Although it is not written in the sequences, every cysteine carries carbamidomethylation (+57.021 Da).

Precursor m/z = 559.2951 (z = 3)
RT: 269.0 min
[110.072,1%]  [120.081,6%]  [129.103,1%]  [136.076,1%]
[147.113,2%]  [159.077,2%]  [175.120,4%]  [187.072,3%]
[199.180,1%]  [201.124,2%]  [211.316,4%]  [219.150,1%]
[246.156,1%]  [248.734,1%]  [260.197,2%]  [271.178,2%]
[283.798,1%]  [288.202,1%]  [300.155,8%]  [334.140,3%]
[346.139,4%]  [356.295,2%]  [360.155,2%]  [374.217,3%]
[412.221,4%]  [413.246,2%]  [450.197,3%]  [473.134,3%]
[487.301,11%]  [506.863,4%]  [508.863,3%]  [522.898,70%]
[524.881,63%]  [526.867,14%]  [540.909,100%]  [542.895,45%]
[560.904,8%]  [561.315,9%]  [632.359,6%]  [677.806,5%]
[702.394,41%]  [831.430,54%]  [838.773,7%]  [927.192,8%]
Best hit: DALLADFVESQLQAR
Probability correct: 99%
PTMs: none
Share of listed intensity explained: 26%
Bond coverage: 9 of 14
Species: Toxoplasma gondii
Measured neutral mass: 1674.863 Da
Order not fixed by the main ion series: D1-A2, A5-V8, S10-Q11
Peak annotations: {"120.081": "immonium F", "159.077": "a2", "175.120": "y1", "187.072": "b2", "246.156": "y2", "300.155": "b3", "334.140": "ADF internal", "374.217": "y3", "413.246": "b4", "487.301": "y4", "702.394": "y6", "831.430": "y7"}

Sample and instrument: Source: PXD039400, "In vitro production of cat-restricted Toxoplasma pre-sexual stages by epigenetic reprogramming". The study covers Homo sapiens and Toxoplasma gondii RH. The enzyme used for digestion was trypsin. Measurements were performed with Q Exactive HF as the instrument.